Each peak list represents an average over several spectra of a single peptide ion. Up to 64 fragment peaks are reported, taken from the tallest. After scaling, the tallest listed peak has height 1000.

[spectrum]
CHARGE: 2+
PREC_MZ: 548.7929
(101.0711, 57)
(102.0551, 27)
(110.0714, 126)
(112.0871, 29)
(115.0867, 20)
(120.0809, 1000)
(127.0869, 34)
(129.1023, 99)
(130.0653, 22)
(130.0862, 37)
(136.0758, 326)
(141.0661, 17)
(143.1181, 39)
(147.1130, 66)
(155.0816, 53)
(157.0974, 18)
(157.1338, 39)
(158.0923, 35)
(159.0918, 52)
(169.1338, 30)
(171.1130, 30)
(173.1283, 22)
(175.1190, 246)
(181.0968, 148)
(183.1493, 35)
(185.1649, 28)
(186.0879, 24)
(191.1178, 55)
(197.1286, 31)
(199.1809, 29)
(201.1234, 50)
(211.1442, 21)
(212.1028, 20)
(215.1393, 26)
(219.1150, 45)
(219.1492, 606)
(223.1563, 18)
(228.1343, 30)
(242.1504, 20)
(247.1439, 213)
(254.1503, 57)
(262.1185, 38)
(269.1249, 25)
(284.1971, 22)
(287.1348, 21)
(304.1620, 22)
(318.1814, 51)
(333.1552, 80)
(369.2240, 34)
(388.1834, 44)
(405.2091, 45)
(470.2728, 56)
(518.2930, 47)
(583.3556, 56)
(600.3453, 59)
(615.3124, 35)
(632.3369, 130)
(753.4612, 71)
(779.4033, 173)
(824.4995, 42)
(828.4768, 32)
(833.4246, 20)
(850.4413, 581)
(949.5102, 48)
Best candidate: FVAFNLTER
Estimated confidence: almost certain
Also possible: -
Modified residues: none | Elemental formula: C51H77N13O14 | Calculated mass: 1095.5713 Da | Bonds covered: 8 of 8 | From protein: Phosphoenolpyruvate carboxykinase (ATP) (pckA, P22259) | Position in protein: 190-198 | Species: Escherichia coli | Order taken from the database: none
Fragment assignments: imm(E) 102.0551 | imm(R-NH3) 112.0871 | imm(F) 120.0809 | int VA-CO 143.1181 | y1-NH3 158.0923 | int VA 171.1130 | y1 175.1190 | int AF-CO 191.1178 | int LT-H2O 197.1286 | int LT 215.1393 | int AF 219.1150 | a2 219.1492 | int NL 228.1343 | b2 247.1439 | int FN 262.1185 | y2-NH3 287.1348 | y2 304.1620 | b3 318.1814 | int AFN 333.1552 | y3-NH3 388.1834 | y3 405.2091 | y4 518.2930 | y5-NH3 615.3124 | y5 632.3369 | y6 779.4033 | y7 850.4413 | y8 949.5102

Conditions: Sampled organism(s): Escherichia coli. Fragment ions were generated by HCD.